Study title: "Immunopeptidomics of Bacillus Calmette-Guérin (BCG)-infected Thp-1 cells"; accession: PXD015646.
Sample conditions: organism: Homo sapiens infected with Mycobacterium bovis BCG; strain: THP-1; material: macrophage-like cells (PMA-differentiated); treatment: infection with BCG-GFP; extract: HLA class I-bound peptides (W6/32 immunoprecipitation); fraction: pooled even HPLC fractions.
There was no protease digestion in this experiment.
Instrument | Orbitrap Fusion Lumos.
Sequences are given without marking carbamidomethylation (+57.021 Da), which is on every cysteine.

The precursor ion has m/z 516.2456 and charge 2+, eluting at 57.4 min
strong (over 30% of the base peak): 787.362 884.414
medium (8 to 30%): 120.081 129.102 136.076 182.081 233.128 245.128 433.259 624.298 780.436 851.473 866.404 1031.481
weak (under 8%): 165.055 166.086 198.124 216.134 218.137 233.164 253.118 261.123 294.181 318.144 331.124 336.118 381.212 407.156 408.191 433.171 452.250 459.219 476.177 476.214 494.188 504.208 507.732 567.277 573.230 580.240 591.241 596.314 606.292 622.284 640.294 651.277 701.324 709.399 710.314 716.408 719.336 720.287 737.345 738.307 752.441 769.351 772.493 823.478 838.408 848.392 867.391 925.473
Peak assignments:
884.414	y(8)+
787.362	y(7)+
120.081	immonium F
624.298	y(6)+
1031.481	parent+
136.076	immonium Y
233.128	internal PY-CO
866.404	b(8)+
245.128	b(2)+
433.171	internal PYGD
166.086	y(1)+
591.241	internal PYGDAS
294.181	y(2)+
216.134	internal SK
452.250	y(4)+
261.123	internal PY
504.208	internal PYGDA
738.307	b(7)+
381.212	y(3)+
848.392	b(8)-H2O+
567.277	y(5)+
769.351	y(7)-H2O+
580.240	b(5)+
336.118	internal YGD
651.277	b(6)+
710.314	a(7)+
331.124	internal GDAS
867.391	y(8)-NH3+
318.144	internal PYG
408.191	b(3)+
407.156	internal YGDA
198.124	internal SK-H2O
606.292	y(6)-H2O+
838.408	a(8)+
507.732	parent-NH3++
First choice: FPYGDASKF 99%
Molecular formula: C50H66N10O14; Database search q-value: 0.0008; Measured neutral mass: 1030.477 Da